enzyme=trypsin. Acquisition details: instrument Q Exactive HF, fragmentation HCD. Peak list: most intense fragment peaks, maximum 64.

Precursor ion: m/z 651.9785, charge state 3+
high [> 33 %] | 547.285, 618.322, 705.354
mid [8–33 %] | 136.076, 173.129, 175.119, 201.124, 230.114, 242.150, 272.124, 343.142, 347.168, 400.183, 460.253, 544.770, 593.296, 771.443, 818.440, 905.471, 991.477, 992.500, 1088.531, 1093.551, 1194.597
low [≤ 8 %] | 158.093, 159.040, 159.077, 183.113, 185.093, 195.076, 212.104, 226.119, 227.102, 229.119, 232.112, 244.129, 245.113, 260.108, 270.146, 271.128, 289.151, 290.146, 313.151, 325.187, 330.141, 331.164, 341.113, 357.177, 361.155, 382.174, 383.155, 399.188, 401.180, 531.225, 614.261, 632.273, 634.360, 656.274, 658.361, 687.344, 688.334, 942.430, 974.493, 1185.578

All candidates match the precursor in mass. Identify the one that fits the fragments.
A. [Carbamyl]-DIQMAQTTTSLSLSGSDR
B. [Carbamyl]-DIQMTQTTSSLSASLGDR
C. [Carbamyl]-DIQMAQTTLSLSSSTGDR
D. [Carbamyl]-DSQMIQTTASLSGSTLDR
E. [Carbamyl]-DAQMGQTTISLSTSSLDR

Answer: B

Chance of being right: 85%
Fragment annotation:
705.35,y7
547.29,y5
618.32,y6
175.12,y1
272.12,b2
347.17,y3
992.50,y10
242.15,internal-IQ
400.18,b3
201.12,internal-SL
905.47,y9
818.44,y8
230.11,internal-TQ
460.25,y4
1194.60,y12
1093.55,y11
173.13,internal-SL-CO
343.14,internal-QMT-H2O
531.23,b4
330.14,y3-NH3
212.10,internal-TQ-H2O
687.34,y7-H2O
632.27,b5
361.16,internal-QMT
260.11,internal-QM
244.13,a2
159.04,b1
183.11,internal-SL-H2O
313.15,internal-TQT-H2O
159.08,internal-SA
382.17,b3-H2O
614.26,b5-H2O
331.16,internal-TQT
158.09,y1-NH3
290.15,y2
974.49,y10-H2O
383.16,b3-NH3
232.11,internal-QM-CO
688.33,y7-NH3